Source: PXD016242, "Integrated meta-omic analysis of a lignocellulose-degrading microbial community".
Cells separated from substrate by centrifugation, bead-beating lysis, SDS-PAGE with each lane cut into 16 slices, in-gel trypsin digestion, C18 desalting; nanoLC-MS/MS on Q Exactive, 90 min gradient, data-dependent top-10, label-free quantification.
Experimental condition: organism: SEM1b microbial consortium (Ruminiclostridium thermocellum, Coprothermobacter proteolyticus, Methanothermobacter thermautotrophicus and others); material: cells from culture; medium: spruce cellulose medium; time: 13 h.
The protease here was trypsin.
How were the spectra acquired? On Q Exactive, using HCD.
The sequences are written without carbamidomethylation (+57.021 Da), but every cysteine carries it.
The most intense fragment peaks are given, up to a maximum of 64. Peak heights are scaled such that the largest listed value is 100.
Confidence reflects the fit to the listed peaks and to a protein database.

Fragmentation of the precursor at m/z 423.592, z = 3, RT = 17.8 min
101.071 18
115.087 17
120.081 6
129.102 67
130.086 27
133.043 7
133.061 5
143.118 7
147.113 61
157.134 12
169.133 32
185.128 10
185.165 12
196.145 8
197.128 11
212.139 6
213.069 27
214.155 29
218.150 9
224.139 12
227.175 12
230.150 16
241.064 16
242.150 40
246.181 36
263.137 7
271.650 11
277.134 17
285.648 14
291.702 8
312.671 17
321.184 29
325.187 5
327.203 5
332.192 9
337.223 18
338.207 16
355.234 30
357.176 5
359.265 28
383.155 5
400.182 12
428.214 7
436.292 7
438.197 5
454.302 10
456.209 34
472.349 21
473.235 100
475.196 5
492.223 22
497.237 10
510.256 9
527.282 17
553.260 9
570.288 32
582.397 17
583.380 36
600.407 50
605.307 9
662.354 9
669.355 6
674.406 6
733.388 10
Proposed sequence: TKENPVQILVK
Confidence: 99%
Modified residues: none
Intensity explained: 64%
Cleavages seen: 8 of 10
Species: Methanothermobacter thermautotrophicus
Order not shown by the fragments: T1-K2, E3-N4
Labelled peaks: {"101.07": "immonium Q", "129.10": "y_1-H2O", "130.09": "y_1-NH3", "147.11": "y_1", "169.13": "int. PV-CO", "197.13": "int. PV", "212.14": "b_2-H2O", "214.16": "int. QI-CO", "227.18": "int. IL", "230.15": "b_2", "242.15": "int. QI", "246.18": "y_2", "277.13": "b_5-NH3^2", "285.65": "b_5^2", "325.19": "int. PVQ", "355.23": "int. QIL", "359.27": "y_3", "454.30": "int. VQIL", "456.21": "b_4-NH3", "472.35": "y_4", "473.24": "b_4", "553.26": "b_5-NH3", "570.29": "b_5", "583.38": "y_5-NH3", "600.41": "y_5", "669.36": "b_6"}